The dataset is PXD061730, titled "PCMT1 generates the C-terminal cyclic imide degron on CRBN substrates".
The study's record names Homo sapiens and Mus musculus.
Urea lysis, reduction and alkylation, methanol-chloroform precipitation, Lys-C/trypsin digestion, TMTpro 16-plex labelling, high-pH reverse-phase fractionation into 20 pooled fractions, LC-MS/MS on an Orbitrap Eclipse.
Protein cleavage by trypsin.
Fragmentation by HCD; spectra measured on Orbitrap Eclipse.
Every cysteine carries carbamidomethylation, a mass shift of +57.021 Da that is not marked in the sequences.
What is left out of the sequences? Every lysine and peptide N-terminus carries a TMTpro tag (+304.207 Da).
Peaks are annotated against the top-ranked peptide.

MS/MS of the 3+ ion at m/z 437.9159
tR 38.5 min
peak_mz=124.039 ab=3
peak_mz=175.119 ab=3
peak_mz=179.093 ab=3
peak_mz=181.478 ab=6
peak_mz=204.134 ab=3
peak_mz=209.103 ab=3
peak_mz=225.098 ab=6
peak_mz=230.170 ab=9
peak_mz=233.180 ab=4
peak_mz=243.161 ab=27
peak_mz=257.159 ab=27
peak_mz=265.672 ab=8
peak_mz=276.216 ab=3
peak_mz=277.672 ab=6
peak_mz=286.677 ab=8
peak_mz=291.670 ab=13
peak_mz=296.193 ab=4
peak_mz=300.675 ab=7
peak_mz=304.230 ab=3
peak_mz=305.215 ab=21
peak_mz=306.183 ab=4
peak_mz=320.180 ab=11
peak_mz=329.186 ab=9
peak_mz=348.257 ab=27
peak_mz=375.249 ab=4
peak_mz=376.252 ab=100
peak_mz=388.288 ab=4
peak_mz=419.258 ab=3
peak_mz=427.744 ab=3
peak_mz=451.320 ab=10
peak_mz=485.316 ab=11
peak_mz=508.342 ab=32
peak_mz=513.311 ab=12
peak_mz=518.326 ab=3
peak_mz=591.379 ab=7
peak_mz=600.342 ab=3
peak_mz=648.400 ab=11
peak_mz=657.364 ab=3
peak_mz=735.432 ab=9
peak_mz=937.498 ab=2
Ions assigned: y(1) +K 451.32 | y(2) +G 508.34 | b(1) +A 376.25 | b(2) +H 513.31 | b(2)^2+ 257.16 | b(3) +S 600.34 | b(3)^2+ 300.68 | b(4) +G 657.36 | b(4)^2+ 329.19 | y(3)-CH4SO 591.38 | y(4)-CH4SO 648.40 | y(5)-CH4SO 735.43 | b(3)-H2O^2+ 291.67 | b(4)-H2O^2+ 320.18 | a(1) 348.26 | a(2) 485.32 | internal HS 225.10 | tag ion 305.22
Sequences that fit:
1. AHSGM[Oxidation]GK: 99%
Mods: oxidation on M5 | Molecular formula: C43[13C]14H96N12[15N]4O16S | Error: -0.3 ppm | Explained intensity: 73% | Cleavages seen: 6 of 6 | Precursor neutral mass: 1310.726 Da | Stretches of unproven order: none